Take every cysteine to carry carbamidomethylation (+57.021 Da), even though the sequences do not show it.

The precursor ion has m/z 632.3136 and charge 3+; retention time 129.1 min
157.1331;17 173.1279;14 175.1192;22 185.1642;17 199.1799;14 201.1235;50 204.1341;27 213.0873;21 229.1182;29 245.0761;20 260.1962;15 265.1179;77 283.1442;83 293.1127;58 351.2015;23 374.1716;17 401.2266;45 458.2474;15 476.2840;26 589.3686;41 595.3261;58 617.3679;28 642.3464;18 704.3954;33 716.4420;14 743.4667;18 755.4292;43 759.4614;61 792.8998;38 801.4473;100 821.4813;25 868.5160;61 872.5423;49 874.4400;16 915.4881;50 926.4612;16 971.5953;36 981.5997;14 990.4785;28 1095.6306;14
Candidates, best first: {"FYSLCEHHLLPFFGK": "99%"}
Calculated mass: 1893.9236 Da
Mass error: -2.4 ppm
Intensity explained: 21%
Protein: GTP cyclohydrolase 1 (folE, O66603)
Residues whose order the peaks leave open: S3-E6, P11-F12, G14-K15
Identified fragments: 204.1341 (y2); 283.1442 (a2); 351.2015 (y3); 595.3261 (y5); 792.8998 (y13++); 821.4813 (y7); 874.4400 (y14++); 1095.6306 (y9)

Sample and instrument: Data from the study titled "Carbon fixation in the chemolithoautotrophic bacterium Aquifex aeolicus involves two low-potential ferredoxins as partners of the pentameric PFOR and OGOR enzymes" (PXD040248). Sample organism: Aquifex aeolicus. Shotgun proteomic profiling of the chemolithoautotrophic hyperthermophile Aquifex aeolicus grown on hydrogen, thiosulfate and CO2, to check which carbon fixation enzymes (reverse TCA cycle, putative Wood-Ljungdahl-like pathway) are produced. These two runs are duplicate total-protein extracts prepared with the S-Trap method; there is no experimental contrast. Conditions of this sample: strain: VF5; material: cells; medium: SME mineral medium with thiosulfate under H2/CO2; time: late exponential phase; extract: total protein extract (5% SDS), S-Trap digestion. Proteins were cut into peptides with trypsin. Spectra from Q Exactive, fragmentation method HCD.